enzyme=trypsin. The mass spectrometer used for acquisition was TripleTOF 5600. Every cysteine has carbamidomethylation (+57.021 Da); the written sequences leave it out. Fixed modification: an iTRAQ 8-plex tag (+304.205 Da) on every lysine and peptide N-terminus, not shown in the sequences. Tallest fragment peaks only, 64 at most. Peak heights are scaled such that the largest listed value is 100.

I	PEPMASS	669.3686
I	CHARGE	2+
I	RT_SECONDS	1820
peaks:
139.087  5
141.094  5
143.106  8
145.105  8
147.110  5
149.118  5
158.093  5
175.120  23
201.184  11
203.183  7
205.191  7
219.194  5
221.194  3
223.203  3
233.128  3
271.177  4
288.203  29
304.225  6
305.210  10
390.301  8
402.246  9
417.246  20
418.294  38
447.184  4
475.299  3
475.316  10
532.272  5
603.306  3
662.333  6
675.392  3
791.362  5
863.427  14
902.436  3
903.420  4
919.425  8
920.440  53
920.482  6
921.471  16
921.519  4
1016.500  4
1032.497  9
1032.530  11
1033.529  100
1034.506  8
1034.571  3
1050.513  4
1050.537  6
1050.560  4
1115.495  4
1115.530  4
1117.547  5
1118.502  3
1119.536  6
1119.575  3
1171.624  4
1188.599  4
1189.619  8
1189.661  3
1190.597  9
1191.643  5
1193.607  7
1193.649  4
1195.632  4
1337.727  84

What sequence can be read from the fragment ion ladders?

Charge 2+ and m/z 669.3686 put the neutral mass of the precursor at 1336.723 Da.

Start at 19.018 (water plus a proton) and follow the y series from the C-terminus:
y1 175.120: +156.102 = R
y2 288.203: +113.083 = L/I
y3 417.246: +129.043 = E
y4 532.272: +115.026 = D
y5 603.306: +71.034 = A
y7 863.427: +260.121 = a gap that may be L/I + M(+15.99), or P + Y (this step gives no order)
y8 920.440: +57.013 = G
Remaining mass between the last y ion and MH+: 417.29 = L/I with the terminal +304.21

b ladder from the N-terminus, baseline proton = 1.007:
b1 418.294: +417.287 = L/I with the terminal +304.21
b2 475.316: +57.022 = G
b? 1050.537: +575.221 = a gap, left open
From the final b ion to the whole peptide (MH+ minus water): 269.18 = a gap that may be L/I + R (this step gives no order)

What the steps support is LG<260.121>ADELR; they leave the rest open. L stands for leucine or isoleucine, which have the same mass.

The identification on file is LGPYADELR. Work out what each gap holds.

- PY: calculated 260.116, observed 260.121
Whole peptide: calculated 1336.729 Da, measured 1336.723.

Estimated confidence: high, 99%
Ion assignments: y1 (175.12); y2 (288.20); y3 (417.25); y4 (532.27); y5 (603.31); y7 (863.43); y8 (920.44); b1 (418.29); b2 (475.32); b7 (1050.54); y1-NH3 (158.09); y2-NH3 (271.18); y8-H2O (902.44); y8-NH3 (903.42); b7-H2O (1032.53); a1 (390.30); prec (1337.73); int PYAD (447.18); whole tag (305.21)